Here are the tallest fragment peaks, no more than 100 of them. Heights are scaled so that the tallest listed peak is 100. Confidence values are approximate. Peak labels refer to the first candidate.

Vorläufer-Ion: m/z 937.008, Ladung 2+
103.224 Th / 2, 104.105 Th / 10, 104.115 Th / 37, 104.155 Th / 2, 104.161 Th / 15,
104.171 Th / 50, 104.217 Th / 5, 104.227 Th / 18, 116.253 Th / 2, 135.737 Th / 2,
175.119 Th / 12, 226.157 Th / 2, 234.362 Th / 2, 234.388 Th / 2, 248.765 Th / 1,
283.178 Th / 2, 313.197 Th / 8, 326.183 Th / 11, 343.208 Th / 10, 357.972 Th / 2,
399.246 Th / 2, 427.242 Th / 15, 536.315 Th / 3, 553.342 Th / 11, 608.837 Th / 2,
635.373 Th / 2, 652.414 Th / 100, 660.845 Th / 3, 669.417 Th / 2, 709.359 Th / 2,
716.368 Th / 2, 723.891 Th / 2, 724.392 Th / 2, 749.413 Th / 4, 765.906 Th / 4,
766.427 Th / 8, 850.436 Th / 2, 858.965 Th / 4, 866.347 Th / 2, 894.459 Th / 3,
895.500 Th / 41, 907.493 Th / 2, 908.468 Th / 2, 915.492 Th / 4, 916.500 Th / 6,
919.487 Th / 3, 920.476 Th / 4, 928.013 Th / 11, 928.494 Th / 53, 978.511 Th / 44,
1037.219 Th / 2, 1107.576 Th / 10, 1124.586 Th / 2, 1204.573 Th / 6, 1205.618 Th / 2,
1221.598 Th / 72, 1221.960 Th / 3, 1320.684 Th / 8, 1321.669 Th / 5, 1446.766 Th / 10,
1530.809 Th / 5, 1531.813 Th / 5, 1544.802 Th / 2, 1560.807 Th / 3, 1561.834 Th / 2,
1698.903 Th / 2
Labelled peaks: {"y1": 175.119, "PK internal": 226.157, "b3": 313.197, "y3-NH3": 326.183, "y3": 343.208, "a4": 399.246, "b4": 427.242, "y5-NH3": 536.315, "y5": 553.342, "b6-NH3": 635.373, "y6": 652.414, "b12++": 660.845, "b13++": 709.359, "y13++": 723.891, "y13++ isotope": 724.392, "b7-NH3": 749.413, "b14++": 765.906, "b7": 766.427, "y15-NH3++": 850.436, "y15++": 858.965, "y8": 895.500, "p-H2O++": 928.013, "p-NH3++": 928.494, "b9": 978.511, "y10": 1107.576, "b11-NH3": 1204.573, "b11": 1221.598, "b12": 1320.684, "y13": 1446.766, "b14": 1530.809, "b14 isotope": 1531.813, "y14": 1560.807, "b16": 1698.903}
Best match: VGRNPKNPDQDVPIPAR
Conf.: 99%
Not ruled out: none close
Modified residues: none | Elemental formula: C80H133N27O25 | Matched intensity: 70% | Bonds covered: 10 of 16 | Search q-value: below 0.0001 | Protein match: Histone family protein DNA-binding protein (Amuc_0281, B2UMR7) | Protein's organism: Akkermansia muciniphila | Precursor neutral mass: 1872.001 Da

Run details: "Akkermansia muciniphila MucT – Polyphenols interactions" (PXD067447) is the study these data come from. Taxon: Akkermansia muciniphila ATCC BAA-835. Sample details: strain: MucT (ATCC BAA-835); material: cells; medium: basal medium; treatment: vehicle control; time: 12 h. The enzyme used for digestion was trypsin. Recorded with HCD fragmentation (instrument: Orbitrap Exploris 480).